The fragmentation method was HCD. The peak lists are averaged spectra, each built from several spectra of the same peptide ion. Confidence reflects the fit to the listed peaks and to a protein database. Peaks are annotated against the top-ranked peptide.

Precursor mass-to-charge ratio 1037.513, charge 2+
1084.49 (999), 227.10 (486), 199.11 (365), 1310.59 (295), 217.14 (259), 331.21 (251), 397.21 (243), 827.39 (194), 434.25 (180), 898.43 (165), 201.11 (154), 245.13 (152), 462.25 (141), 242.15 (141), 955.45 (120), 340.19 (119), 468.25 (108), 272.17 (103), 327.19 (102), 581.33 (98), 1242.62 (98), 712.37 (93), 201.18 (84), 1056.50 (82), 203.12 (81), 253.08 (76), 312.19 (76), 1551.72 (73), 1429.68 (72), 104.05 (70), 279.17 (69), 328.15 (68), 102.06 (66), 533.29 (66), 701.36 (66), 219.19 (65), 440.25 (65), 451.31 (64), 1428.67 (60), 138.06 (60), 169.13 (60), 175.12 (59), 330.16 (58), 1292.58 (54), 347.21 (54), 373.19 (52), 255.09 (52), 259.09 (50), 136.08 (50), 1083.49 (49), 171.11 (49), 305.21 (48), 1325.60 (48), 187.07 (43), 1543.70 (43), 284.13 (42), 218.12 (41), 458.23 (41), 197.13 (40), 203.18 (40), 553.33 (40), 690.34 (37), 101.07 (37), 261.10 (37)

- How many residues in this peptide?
  A total of 16 residues.

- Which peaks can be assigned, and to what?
  1084.49 b7 | 1310.59 b9 | 397.21 int(PEIG) | 827.39 b4 | 434.25 b1 | 898.43 b5 | 242.15 int(IGA) | 955.45 b6 | 340.19 int(PEI) | 468.25 int(PEIGA) | 581.33 b2 | 712.37 b3 | 1056.50 a7 | 1551.72 b12 | 104.05 Imm-M | 279.17 y2 | 102.06 Imm-E | 1292.58 b9-H2O | 373.19 int(GAIM) | 305.21 cleaved tag | 284.13 int(GEP) | 553.33 a2

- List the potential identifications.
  {"(+304.21)-EFMDAGEPEIGAIMLF": "confident"}

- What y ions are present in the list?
  y2.

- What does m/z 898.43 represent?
  The peak at m/z 898.43 is b5: the first 5 residues (EFMDA), charge 1+.